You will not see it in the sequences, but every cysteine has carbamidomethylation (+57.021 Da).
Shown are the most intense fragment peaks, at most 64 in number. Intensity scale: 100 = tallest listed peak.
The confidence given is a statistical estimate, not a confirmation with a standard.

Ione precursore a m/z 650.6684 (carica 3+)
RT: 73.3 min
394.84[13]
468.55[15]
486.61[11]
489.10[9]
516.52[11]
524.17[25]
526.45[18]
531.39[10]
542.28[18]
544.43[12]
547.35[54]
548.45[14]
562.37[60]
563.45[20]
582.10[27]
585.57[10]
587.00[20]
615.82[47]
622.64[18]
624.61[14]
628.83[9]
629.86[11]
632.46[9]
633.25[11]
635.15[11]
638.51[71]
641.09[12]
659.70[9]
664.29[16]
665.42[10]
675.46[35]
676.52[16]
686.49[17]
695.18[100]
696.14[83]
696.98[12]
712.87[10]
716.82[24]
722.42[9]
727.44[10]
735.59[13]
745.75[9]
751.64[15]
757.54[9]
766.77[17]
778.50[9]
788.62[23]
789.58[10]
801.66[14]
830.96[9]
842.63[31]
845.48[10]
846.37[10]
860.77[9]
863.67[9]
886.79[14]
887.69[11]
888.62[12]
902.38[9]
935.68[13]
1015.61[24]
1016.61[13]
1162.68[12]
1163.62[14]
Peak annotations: 664.29: y6 | 489.10: y9²⁺ +IQA | 587.00: y11²⁺ +PV | 622.64: y12²⁺ +A | 860.77: y16²⁺ | 778.50: b7 | 544.43: b10²⁺ +PVI | 542.28: b5-H2O | 745.75: y14²⁺ or b14²⁺ | 846.37: y8-NH3 or b16²⁺
Assignment: ETETVFAPVIQAGM[+15.9949]EALK (prob. 99%)
Modifications: oxidation on M14 | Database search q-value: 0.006 | From protein: SEC24 homolog C, COPII coat complex component (Sec24c, G3X972) | Taxon: Mus musculus

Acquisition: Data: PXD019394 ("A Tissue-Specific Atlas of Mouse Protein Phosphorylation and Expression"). The material is from Mus musculus. Experimental condition: run type: fraction series; material: brain; extract: whole proteome, in-gel tryptic digest; fraction: 4. The enzyme used for digestion was trypsin. Spectra were acquired by CID fragmentation; the instrument was LTQ Orbitrap. Low-resolution MS/MS; allow 0.5 m/z on fragment masses.